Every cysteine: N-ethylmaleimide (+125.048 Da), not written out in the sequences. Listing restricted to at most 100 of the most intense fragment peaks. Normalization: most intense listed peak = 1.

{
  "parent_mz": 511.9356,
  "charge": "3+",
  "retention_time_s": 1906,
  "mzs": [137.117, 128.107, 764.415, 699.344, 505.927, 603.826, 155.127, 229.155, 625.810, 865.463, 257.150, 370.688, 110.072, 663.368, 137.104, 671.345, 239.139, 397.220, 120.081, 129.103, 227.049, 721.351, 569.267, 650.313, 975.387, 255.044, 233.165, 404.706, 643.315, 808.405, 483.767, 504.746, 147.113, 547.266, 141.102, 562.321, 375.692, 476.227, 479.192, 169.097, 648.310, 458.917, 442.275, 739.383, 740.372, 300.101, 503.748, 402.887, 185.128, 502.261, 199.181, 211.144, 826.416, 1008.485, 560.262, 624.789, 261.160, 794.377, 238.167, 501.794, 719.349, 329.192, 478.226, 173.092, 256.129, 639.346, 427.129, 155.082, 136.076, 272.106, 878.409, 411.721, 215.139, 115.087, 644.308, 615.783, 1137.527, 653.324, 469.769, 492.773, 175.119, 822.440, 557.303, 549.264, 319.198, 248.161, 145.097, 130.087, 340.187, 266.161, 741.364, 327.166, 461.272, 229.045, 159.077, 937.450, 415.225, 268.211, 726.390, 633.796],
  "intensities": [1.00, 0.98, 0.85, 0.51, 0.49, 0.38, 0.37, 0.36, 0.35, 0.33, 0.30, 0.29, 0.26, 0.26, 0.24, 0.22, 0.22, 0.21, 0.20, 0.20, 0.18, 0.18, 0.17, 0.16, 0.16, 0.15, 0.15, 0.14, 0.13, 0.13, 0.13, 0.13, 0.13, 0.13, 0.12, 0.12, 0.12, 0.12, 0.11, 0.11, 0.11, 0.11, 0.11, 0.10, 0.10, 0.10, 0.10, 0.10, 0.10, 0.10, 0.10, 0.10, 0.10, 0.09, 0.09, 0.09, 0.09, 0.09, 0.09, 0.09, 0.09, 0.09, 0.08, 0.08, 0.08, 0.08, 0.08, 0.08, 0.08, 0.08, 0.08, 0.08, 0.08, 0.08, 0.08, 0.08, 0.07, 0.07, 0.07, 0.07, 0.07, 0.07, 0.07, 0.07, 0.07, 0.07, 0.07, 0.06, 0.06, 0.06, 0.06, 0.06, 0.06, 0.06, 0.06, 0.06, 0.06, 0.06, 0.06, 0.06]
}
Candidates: {"K[Label:13C(6)15N(2)]FLEAEHNDSSLK[Label:13C(6)15N(2)]": 0.99}
Elemental formula: C54[13C]12H104N14[15N]4O23
Calculated monoisotopic mass: 1532.7806 Da
Error: +2.9 ppm
Bonds covered: 11 of 12
Residues whose order the peaks leave open: none
Matched peaks: {"imm. H": 110.072, "imm. F": 120.081, "y(1)-H2O": 137.117, "y(1)": 155.127, "y(2)": 268.211, "y(7)++": 404.706, "y(4)": 442.275, "y(9)++": 504.746, "p-H2O+++": 505.927, "y(5)": 557.303, "y(10)-H2O++": 560.262, "y(10)++": 569.267, "b(11)-H2O++": 624.789, "y(11)++": 625.810, "b(11)++": 633.796, "y(6)": 671.345, "y(12)++": 699.344, "b(6)": 726.390, "y(7)": 808.405, "y(8)": 937.450, "y(9)": 1008.485, "y(10)": 1137.527}

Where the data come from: Sample from Drosophila melanogaster. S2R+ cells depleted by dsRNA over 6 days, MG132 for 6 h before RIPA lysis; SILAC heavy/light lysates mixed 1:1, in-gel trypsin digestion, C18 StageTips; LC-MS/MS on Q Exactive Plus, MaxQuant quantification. Sample conditions: strain: S2R+; material: cells; silac mix: Hakai knockdown (heavy) vs lacZ control knockdown (light), forward. Enzymatic digestion was performed using trypsin. Mass spectrometer Q Exactive Plus, fragmentation HCD.